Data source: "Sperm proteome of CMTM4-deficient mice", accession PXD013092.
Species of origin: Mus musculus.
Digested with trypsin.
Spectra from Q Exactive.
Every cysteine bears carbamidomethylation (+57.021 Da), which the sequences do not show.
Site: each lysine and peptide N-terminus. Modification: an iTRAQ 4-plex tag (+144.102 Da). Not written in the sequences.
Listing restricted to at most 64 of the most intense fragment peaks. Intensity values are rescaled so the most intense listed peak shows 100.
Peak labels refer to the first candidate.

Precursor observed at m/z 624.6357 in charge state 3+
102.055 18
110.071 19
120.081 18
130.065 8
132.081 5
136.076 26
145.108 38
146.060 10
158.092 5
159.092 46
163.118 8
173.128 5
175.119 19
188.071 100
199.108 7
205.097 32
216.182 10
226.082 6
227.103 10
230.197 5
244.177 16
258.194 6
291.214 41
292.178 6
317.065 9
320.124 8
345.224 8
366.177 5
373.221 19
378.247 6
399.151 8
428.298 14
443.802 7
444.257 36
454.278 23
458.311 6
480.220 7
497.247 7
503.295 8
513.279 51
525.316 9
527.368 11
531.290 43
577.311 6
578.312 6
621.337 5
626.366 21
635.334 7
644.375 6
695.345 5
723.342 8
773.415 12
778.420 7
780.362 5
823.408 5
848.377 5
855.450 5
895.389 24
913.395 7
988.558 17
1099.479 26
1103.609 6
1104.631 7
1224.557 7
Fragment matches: 102.055: immonium E | 145.108: intact tag | 159.092: immonium W | 205.097: y1+ | 216.182: a1+ | 244.177: b1+ | 320.124: y2+ | 345.224: a2+ | 373.221: b2+ | 399.151: int PEGD | 444.257: b3+ | 497.247: int PERN | 503.295: a4+ | 513.279: b4-H2O+ | 531.290: b4+ | 578.312: b9++ | 626.366: b5-H2O+ | 635.334: b10++ | 644.375: b5+ | 723.342: int PERNPE | 773.415: b6+ | 1099.479: y9+
Candidate sequences: {"VEASIEPERNPEGDW": 0.99}
Bond coverage: 10 of 14 | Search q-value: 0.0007 | Taxon: Mus musculus | Neutral mass: 1870.885 Da